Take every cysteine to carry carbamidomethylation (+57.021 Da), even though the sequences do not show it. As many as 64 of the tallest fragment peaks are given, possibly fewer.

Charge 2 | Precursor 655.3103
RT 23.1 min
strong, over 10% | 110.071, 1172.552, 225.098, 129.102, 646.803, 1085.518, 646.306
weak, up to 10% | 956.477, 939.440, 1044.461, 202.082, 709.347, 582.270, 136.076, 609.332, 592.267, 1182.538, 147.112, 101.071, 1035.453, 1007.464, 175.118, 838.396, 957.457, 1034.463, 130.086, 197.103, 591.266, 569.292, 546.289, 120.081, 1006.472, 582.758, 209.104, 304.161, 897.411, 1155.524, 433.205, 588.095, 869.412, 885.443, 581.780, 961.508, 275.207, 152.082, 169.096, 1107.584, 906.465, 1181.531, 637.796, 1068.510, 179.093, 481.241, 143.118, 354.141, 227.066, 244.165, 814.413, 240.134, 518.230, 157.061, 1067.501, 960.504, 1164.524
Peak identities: y1+ +K at 147.11; y7+ at 885.44; y8+ +A at 956.48; y9+ +E at 1085.52; y10+ +S at 1172.55; b2+ +HS at 225.10; b3+ +E at 354.14; b9+ at 1035.45; b9++ at 518.23; y1-H2O+ at 129.10; y1-NH3+ at 130.09; y8-NH3+ at 939.44; y9-H2O+ at 1067.50; y9-NH3+ at 1068.51; y10-NH3+ at 1155.52; a2+ at 197.10; prec-H2O++ at 646.31; prec-NH3++ at 646.80; imm Q at 101.07; imm H at 110.07; imm F at 120.08
Best candidate: HSEAFEALQQK and a sodium ion in place of a proton (+21.982 Da), position not fixed by the fragments
How sure: 90%
Source protein: Cytoskeleton-associated protein 4 (CKAP4, Q07065)
Residues: 395-405
Organism: Homo sapiens
Observed mass: 1308.606 Da

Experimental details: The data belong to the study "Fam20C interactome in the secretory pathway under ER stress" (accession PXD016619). Source organism: Homo sapiens. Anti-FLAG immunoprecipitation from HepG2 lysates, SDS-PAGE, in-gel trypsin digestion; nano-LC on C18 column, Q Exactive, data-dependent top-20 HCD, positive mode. Sample details: strain: HepG2; material: cells; genotype: FLAG-tagged Fam20C overexpression; extract: anti-FLAG immunoprecipitation, in-gel digest. The protease used was trypsin. Fragmentation: HCD; instrument: Q Exactive.